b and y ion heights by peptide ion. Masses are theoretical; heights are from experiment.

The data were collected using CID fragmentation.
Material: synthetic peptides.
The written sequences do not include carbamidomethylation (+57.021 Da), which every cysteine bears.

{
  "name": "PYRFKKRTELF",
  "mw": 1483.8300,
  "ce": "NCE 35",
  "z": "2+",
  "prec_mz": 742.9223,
  "peakList": [[603.84, 999, "b9++"], [660.38, 549, "b10++"], [1068.62, 437, "y8"], [612.86, 362, "y9++"], [820.48, 187, "b6"], [488.80, 175, "b7++"], [694.40, 162, "y10++"], [665.36, 150, "y5"], [417.22, 137, "b3"], [692.39, 137, "b5"], [921.55, 137, "y7"], [793.46, 125, "y6"], [539.32, 75, "b8++"], [509.26, 62, "y4"], [564.29, 50, "b4"], [261.12, 25, "b2"], [279.17, 25, "y2"], [976.58, 12, "b7"]]
}

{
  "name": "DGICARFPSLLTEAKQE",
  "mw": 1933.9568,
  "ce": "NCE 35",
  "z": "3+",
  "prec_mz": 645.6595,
  "peakList": [[615.82, 999, "b11++"], [894.46, 769, "b16++"], [705.34, 679, "y6"], [825.42, 549, "y14++"], [559.28, 490, "b10++"], [830.43, 420, "b15++"], [666.34, 400, "b12++"], [766.38, 370, "b14++"], [475.25, 300, "y4"], [604.29, 290, "y5"], [558.30, 240, "y10++"], [730.86, 190, "b13++"], [745.40, 190, "y13++"], [818.43, 170, "y7"], [404.21, 140, "y3"], [631.83, 130, "y11++"], [820.38, 130, "b7"], [1117.55, 130, "b10"], [286.14, 90, "b3"], [276.12, 70, "y2"], [409.72, 70, "y7++"], [502.73, 70, "b9++"], [353.17, 60, "y6++"], [1230.63, 60, "b11"], [446.17, 50, "b4"], [517.21, 50, "b5"], [673.31, 50, "b6"], [709.89, 50, "y12++"], [1004.46, 50, "b9"], [459.22, 40, "b8++"], [881.96, 40, "y15++"], [917.43, 40, "b8"], [509.77, 30, "y9++"], [931.51, 30, "y8"], [302.65, 20, "y5++"], [466.26, 20, "y8++"], [1115.59, 20, "y10"], [337.16, 10, "b6++"], [910.47, 10, "y16++"], [1018.54, 10, "y9"]]
}

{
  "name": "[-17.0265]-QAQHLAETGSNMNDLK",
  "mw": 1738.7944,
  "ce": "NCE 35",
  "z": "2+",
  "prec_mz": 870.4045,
  "peakList": [[1179.53, 999, "y11"], [448.19, 579, "b4"], [979.45, 579, "y9"], [761.36, 569, "b7"], [561.28, 549, "b5"], [862.41, 539, "b8"], [1108.49, 480, "y10"], [1480.61, 470, "b14"], [632.32, 460, "b6"], [1292.62, 310, "y12"], [715.34, 290, "y13++"], [878.40, 230, "y8"], [734.35, 170, "y6"], [1593.70, 120, "b15"], [1251.54, 110, "b12"], [489.27, 90, "y4"], [620.31, 90, "y5"], [554.75, 80, "y10++"], [626.27, 80, "b12++"], [821.38, 80, "y7"], [1120.50, 80, "b11"], [260.20, 70, "y2"], [919.43, 70, "b9"], [740.81, 60, "b14++"], [797.35, 60, "b15++"], [1006.46, 50, "b10"], [1365.59, 50, "b13"], [375.22, 40, "y3"], [560.75, 40, "b11++"], [779.37, 40, "y14++"], [646.81, 30, "y12++"], [439.71, 20, "y8++"], [490.23, 20, "y9++"], [590.27, 20, "y11++"], [683.30, 20, "b13++"], [814.89, 20, "y15++"], [311.14, 10, "b3"], [503.73, 10, "b10++"]]
}